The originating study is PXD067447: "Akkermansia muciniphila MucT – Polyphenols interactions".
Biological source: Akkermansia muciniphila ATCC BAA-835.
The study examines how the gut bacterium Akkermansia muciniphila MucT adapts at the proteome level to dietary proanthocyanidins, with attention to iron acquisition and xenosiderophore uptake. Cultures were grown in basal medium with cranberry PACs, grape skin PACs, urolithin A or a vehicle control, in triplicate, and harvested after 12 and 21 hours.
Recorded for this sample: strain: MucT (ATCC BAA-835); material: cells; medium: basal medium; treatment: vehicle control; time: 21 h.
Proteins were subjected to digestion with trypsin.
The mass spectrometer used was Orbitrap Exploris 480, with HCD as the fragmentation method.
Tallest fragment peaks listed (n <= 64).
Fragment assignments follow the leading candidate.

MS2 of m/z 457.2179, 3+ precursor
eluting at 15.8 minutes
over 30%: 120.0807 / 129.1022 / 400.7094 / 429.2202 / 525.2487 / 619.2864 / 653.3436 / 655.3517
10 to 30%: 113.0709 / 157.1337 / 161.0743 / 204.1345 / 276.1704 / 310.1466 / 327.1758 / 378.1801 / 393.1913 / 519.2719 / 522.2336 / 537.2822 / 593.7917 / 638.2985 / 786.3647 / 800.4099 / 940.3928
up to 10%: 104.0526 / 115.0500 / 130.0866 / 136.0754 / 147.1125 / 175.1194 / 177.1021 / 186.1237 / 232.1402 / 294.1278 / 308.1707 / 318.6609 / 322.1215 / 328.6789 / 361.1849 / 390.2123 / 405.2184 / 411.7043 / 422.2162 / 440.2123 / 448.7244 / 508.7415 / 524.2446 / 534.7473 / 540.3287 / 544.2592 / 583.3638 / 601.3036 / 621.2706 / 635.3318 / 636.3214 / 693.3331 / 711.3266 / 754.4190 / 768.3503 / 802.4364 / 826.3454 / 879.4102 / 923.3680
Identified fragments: 175.1194 y1 +R | 232.1402 y2 +G | 361.1849 y3 +E | 524.2446 y4 +Y | 638.2985 y5 +N | 826.3454 y7 +GM | 940.3928 y8 +N | 534.7473 y9²⁺ +K | 601.3036 b6 | 621.2706 y5-NH3 | 923.3680 y8-NH3 | 161.0743 a2 | 104.0526 imm(M) | 136.0754 imm(Y)
Sequence: GMLKNGMNYEGR, probability 0.90
Modifications: none; From protein: Glycosyl hydrolase (Amuc_1120, B2UR61); Taxon: Akkermansia muciniphila; Residues whose order the peaks leave open: G1-L3